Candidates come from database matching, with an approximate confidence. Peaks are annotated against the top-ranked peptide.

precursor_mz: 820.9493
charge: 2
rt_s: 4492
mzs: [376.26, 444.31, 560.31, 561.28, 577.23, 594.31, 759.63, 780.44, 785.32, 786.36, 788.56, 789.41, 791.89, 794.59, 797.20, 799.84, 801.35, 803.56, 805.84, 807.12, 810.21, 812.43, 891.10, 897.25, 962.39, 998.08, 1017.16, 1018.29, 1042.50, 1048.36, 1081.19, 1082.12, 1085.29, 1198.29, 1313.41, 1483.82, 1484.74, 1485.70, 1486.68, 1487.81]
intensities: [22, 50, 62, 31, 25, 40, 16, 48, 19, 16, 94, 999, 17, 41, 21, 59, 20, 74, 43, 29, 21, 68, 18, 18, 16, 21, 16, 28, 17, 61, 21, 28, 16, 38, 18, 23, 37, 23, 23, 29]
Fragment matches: y1 at 376.26, y3 at 560.31
Top candidate: [TMT6plex]-FM[Oxidation]GVC[Carbamidomethyl]QLPSK[TMT6plex]
Confidence: 0.55
Competing matches: [TMT6plex]-M[Oxidation]FRREDNAK[TMT6plex] - 0.35
The fragments do not clearly separate these candidates.
Observed mass: 1639.884 Da

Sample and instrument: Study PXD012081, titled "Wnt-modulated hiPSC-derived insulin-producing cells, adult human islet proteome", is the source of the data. Sample source (organism): Homo sapiens. Sample details: run type: fraction series; material: hiPSC-derived pancreatic endocrine cells and adult pancreatic islets (mixed in TMT pool); extract: basic pH reversed-phase peptide fraction. For digestion, trypsin was used. For these measurements the instrument was Orbitrap Fusion and fragmentation was done by CID. Expect fragment mass errors of up to 0.5 m/z.